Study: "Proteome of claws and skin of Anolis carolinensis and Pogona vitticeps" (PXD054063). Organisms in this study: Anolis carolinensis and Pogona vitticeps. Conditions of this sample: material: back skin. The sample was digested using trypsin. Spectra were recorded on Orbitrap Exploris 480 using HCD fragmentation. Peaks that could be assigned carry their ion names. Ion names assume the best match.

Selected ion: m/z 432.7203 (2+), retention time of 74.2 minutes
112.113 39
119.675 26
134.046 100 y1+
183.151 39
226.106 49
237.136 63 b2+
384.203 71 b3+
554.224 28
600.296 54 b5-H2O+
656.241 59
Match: VHFFSLD (95%)
Mods: none; Formula: C42H57N9O11; Mass error: +9.6 ppm; Bonds covered: 3 of 6; Precursor neutral mass: 863.426 Da